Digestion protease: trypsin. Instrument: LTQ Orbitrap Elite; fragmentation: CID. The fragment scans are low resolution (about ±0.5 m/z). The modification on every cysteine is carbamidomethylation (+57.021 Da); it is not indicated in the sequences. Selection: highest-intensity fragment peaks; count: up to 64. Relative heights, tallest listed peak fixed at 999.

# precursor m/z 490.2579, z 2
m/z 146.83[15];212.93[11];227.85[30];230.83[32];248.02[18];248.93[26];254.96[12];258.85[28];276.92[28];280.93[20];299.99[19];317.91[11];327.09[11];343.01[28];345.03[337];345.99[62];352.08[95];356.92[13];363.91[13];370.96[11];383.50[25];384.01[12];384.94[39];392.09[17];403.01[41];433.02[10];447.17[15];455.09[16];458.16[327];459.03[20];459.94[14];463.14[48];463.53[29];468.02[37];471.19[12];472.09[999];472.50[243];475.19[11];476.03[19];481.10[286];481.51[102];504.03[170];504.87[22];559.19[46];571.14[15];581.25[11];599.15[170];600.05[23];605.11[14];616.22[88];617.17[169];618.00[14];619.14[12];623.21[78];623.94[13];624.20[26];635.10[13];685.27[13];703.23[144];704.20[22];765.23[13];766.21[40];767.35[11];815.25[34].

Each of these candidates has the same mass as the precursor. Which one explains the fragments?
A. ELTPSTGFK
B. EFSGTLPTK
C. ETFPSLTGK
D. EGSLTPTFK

B, EFSGTLPTK. Series b and y, matched ions: 1 for A, 11 for B, 4 for C and 1 for D.

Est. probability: 99%
Fragment annotation: 248.93 [a2] | 258.85 [b2-H2O] | 276.92 [b2] | 345.03 [y3] | 352.08 [y7²⁺] | 403.01 [b4-H2O] | 458.16 [y4] | 459.03 [y4 13C] | 481.10 [precursor-H2O²⁺] | 504.03 [b5-H2O] | 504.87 [b5-H2O 13C] | 559.19 [y5] | 599.15 [y6-NH3] | 600.05 [y6-NH3 13C] | 616.22 [y6] | 617.17 [b6-H2O] | 618.00 [b6-H2O 13C] | 703.23 [y7] | 815.25 [b8-H2O]